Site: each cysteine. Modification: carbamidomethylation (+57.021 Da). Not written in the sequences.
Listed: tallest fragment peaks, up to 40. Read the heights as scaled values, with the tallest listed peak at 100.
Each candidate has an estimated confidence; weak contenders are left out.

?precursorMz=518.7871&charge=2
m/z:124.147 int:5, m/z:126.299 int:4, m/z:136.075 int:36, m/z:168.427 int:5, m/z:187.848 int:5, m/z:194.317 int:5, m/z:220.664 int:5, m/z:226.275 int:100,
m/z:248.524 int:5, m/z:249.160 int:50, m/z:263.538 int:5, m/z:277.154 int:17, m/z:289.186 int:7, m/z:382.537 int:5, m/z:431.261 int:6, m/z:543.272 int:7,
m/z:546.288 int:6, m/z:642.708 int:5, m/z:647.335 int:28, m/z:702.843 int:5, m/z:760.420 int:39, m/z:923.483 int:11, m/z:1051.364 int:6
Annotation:
* 136.075 = Y immonium
* 249.160 = a2+
* 277.154 = b2+
* 289.186 = y3+
* 431.261 = y5+
* 546.288 = y6+
* 647.335 = y7+
* 760.420 = y8+
* 923.483 = y9+
Peptide: IYITDAAAAK (very high, 99%)
Mass error: -0.4 ppm
Measured neutral mass: 1035.560 Da

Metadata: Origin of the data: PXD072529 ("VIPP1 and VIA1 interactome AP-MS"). The study covers Synechocystis sp. PCC 6803 and Chlamydomonas reinhardtii. Sample details: extract: co-immunoprecipitation eluate, in-gel trypsin digest. Peptides were generated by digestion with trypsin. The fragments were produced by HCD.